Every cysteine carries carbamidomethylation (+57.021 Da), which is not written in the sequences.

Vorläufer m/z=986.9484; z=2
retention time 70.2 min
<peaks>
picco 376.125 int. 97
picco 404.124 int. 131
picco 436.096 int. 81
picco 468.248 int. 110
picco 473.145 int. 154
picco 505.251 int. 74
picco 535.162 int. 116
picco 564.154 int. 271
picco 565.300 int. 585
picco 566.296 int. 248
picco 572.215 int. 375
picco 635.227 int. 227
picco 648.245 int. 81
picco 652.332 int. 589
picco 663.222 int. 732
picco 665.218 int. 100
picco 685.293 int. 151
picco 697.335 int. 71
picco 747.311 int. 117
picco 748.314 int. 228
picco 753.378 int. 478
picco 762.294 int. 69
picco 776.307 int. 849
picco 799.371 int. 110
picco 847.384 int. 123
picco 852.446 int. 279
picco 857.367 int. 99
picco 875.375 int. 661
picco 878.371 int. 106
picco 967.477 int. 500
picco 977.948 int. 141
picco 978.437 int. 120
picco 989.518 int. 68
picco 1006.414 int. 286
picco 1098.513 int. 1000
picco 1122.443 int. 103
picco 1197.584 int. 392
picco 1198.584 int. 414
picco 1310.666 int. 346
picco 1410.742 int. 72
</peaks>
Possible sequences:
1. GADCCVLVMDVTSPSSFK, confident, 99%
Modifications: only the fixed ones; Formula: C82H133N21O29S3; Monoisotopic mass: 1971.8740 Da; Intensity explained: 81%; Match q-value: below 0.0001; Neutral mass: 1971.882 Da
Peak assignments:
m/z 1098.513: y10
m/z 776.307: b7
m/z 663.222: b6
m/z 875.375: b8
m/z 652.332: y6
m/z 565.300: y5
m/z 967.477: y9
m/z 753.378: y7
m/z 1198.584: y11 iso1
m/z 1197.584: y11
m/z 1310.666: y12
m/z 1006.414: b9
m/z 852.446: y8
m/z 564.154: b5
m/z 748.314: a7
m/z 635.227: a6
m/z 977.948: precursor-18^2
m/z 404.124: b4
m/z 847.384: a8
m/z 978.437: precursor-17^2
m/z 535.162: DCCV internal
m/z 468.248: y4
m/z 857.367: b8-18
m/z 436.096: DCC internal

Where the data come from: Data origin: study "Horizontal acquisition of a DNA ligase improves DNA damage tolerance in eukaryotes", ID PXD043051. Sample from Adineta vaga. Sample conditions: material: whole animal soluble protein extract. enzyme=trypsin. MS used: timsTOF Pro.